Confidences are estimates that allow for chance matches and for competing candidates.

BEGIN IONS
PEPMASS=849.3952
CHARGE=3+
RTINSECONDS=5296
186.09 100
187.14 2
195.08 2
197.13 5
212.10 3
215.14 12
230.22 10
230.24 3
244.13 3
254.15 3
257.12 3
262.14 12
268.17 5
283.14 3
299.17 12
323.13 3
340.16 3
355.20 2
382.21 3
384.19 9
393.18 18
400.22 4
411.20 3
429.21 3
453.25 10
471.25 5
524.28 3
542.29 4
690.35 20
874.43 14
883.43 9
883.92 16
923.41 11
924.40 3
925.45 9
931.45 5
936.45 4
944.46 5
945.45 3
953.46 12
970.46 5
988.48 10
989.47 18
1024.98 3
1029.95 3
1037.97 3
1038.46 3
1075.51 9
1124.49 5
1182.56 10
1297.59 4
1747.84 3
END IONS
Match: GQITAAGTPTGT[Phospho]LNGHGPGSPSIMDK isolated at M+1 (very weak); or GQITAAGTPT[Phospho]GTLNGHGPGSPSIMDK isolated at M+1 (very weak); or GQITAAGTPT[Phospho]GTLN[Deamidated]GHGPGSPSIMDK (very weak); or GQITAAGT[Phospho]PTGTLNGHGPGSPSIMDK isolated at M+1 (very weak)
Source protein: FERM domain-containing protein (frm-4, H2KYZ7); Species: Caenorhabditis elegans
Peak labels (top candidate): [(186.09, "b2+"), (187.14, "internal-IT-CO"), (197.13, "internal-IT-H2O"), (212.10, "internal-GPG"), (215.14, "internal-IT"), (244.13, "y2-H2O+"), (262.14, "y2+"), (299.17, "b3+"), (382.21, "b4-H2O+"), (393.18, "y3+"), (400.22, "b4+"), (453.25, "b5-H2O+"), (471.25, "b5+"), (524.28, "b6-H2O+"), (542.29, "b6+"), (690.35, "y6+"), (874.43, "y18-H3PO4++"), (923.41, "y18++"), (931.45, "y9+"), (953.46, "y20-H3PO4++"), (970.46, "y10-H2O+"), (988.48, "y10+"), (989.47, "y10+ isotope"), (1037.97, "y21++"), (1182.56, "y12+"), (1747.84, "y18-H3PO4+")]

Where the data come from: Species of origin: Caenorhabditis elegans. Conditions of this sample: material: whole animals, neuronal proteins labelled by TurboID; genotype: pan-neuronal pkc-1(A160E) gain of function; pan-neuronal TurboID; time: young adult; extract: streptavidin-enriched proteins, phosphopeptides. Enzymatic digestion was performed using trypsin. Fragment spectra were generated by HCD and measured on Q Exactive HF.